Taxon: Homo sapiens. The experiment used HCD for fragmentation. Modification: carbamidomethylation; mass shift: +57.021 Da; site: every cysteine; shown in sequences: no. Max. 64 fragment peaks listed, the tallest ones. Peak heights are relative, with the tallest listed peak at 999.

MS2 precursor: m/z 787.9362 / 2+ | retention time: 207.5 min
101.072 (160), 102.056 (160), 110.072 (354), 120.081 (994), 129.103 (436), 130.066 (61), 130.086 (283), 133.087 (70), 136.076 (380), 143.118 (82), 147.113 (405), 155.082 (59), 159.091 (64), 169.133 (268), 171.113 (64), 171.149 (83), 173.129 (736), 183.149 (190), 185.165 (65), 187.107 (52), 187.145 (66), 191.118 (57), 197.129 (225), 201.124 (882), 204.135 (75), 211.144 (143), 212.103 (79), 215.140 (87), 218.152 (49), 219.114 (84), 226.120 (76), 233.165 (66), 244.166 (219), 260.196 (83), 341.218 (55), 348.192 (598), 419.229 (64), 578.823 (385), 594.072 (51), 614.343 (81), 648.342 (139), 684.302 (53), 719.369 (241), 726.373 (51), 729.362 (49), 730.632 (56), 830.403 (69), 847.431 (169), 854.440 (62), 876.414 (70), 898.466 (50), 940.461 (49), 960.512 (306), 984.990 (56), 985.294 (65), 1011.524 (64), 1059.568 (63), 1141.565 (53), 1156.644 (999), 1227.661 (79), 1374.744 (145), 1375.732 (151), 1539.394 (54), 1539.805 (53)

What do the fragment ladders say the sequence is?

The precursor sits at m/z 787.9362 with charge 2+, so the neutral mass is 1573.858 Da.

y ions: C-terminus first, starting mass water plus a proton (19.018):
y1 147.113: +128.095 = K
y2 260.196: +113.083 = L/I
y? 648.342: +388.146 = a stretch that the mass alone does not identify
y? 719.369: +71.027 = A
y? 847.431: +128.062 = Q
y? 960.512: +113.081 = L/I
y? 1059.568: +99.056 = V
y? 1227.661: +168.093 = a gap that fits A + P (order open)
y? 1374.744: +147.083 = F
Delta (MH+ - last y): 200.12 = a gap that fits L/I + S, or T + V (order open)

Here is the b series, read from the N-terminus and starting from a proton (1.007):
b2 201.124: +200.117 = a gap that fits L/I + S, or T + V (order open)
b3 348.192: +147.068 = F
b4 419.229: +71.037 = A

Given the precursor mass, the b ion at 419.229 and the y ion at 1059.568 break bonds that are 97.08 apart: P

That gives {200.117}FAPVLQA{388.146}LK; these steps do not settle the rest. Mass does not tell L from I, so L stands for either.

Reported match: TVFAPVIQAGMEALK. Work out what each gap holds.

The gap of 200.117 is TV, calculated 200.116.
The gap of 388.146 is GMEA, calculated 388.142.
The peptide's calculated mass is 1573.854 Da.

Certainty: 0.99
Peak assignments: 147.113 [y1]; 260.196 [y2]; 648.342 [y6]; 719.369 [y7]; 847.431 [y8]; 960.512 [y9]; 1059.568 [y10]; 1156.644 [y11]; 578.823 [y11 2+]; 1227.661 [y12]; 614.343 [y12 2+]; 1374.744 [y13]; 201.124 [b2]; 348.192 [b3]; 419.229 [b4]; 129.103 [y1-H2O]; 130.086 [y1-NH3]; 830.403 [y8-NH3]; 173.129 [a2]; 169.133 [int(PV-CO)]; 191.118 [int(FA-CO)]; 197.129 [int(PV)]; 219.114 [int(FA)]; 341.218 [int(VIQ)]; 101.072 [imm(Q)]; 102.056 [imm(E)]; 120.081 [imm(F)]